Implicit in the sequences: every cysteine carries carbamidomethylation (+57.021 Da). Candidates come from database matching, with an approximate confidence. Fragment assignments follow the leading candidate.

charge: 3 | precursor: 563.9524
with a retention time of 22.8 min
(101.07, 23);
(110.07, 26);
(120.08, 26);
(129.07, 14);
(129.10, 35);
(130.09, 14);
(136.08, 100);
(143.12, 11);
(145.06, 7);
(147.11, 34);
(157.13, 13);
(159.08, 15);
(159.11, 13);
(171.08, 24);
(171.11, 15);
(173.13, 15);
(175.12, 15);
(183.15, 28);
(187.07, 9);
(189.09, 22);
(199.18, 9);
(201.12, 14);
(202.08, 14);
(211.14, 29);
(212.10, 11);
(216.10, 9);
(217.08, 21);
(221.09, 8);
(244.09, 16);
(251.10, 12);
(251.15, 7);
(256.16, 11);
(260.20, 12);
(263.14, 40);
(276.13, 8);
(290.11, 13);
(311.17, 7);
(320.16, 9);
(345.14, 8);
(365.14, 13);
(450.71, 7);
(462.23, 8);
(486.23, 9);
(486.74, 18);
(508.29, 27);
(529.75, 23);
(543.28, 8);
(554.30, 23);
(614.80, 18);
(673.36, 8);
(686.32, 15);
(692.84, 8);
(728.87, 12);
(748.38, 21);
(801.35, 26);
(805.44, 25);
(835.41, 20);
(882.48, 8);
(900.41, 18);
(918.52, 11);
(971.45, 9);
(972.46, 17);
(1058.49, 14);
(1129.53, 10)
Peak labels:
- y1, 147.11
- y7, 748.38
- y8, 835.41
- y9, 972.46
- y9²⁺, 486.74
- y10²⁺, 543.28
- y12²⁺, 673.36
- b2, 217.08
- b3, 345.14
- y1-H2O, 129.10
- y1-NH3, 130.09
- y13-NH3²⁺, 728.87
- a2, 189.09
- Q immonium, 101.07
- H immonium, 110.07
- F immonium, 120.08
Rank 1: TDQFIIHSPTQTSSK
Match probability: 99%
PTMs: none; Matched intensity: 29%; Bond coverage: 7 of 14; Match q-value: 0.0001; Neutral mass: 1688.835 Da; Order not shown by the fragments: T1-D2, F4-I5, P9-S14
Likely also present: GSYGVVASAVDSHTGER, charge 3, m/z 564.60; its peaks: b2 145.06, y1 175.12, b4 365.14, y4 462.23, y6 686.32, y7 801.35, y8 900.41, y9 971.45, y10 1058.49

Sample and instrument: Species of origin: Arabidopsis thaliana. Conditions of this sample: material: anthers; time: flower stage 12-15; genotype: QQS overexpression (35S:QQS-Flag); extract: anti-FLAG immunoprecipitation. Cleavage enzyme: trypsin. Recorded with HCD fragmentation (instrument: LTQ).